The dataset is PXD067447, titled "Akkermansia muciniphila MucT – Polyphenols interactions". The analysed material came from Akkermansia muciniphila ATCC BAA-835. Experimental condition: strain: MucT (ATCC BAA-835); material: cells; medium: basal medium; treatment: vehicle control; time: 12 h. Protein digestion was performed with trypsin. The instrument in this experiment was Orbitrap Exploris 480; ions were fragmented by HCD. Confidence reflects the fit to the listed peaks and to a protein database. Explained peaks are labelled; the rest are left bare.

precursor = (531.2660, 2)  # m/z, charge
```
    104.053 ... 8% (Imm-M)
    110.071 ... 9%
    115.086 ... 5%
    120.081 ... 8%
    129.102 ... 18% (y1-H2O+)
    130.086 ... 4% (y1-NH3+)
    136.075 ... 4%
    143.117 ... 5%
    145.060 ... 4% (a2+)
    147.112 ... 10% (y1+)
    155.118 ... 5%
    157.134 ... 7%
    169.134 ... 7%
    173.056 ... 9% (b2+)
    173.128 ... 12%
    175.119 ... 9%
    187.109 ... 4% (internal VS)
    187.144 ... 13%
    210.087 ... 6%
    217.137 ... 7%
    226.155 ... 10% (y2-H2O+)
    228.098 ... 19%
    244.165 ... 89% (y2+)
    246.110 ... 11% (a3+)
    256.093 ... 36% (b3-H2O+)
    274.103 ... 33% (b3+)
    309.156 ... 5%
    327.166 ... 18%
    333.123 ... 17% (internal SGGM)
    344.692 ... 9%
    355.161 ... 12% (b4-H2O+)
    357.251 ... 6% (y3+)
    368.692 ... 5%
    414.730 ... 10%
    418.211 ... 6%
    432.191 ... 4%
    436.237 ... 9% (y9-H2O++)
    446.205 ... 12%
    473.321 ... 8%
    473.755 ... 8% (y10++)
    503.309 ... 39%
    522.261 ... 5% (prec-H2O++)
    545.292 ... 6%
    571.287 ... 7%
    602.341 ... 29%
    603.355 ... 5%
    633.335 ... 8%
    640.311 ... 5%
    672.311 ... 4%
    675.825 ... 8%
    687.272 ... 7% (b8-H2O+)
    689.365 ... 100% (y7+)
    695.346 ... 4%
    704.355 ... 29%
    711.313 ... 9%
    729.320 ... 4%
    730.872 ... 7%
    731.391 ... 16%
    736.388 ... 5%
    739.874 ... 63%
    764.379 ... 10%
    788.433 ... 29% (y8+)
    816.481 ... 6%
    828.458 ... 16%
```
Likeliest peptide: DGTVSGGMIPK (prob. 0.90)
Molecular formula: C44H76N12O16S
Precursor error: -4.6 ppm
Explained intensity: 48%
Cleavages seen: 7 of 10
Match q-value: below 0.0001
Protein match: Acetylglutamate kinase (argB, B2URE3)
Position in protein: 242-252
Organism: Akkermansia muciniphila
Observed mass: 1060.517 Da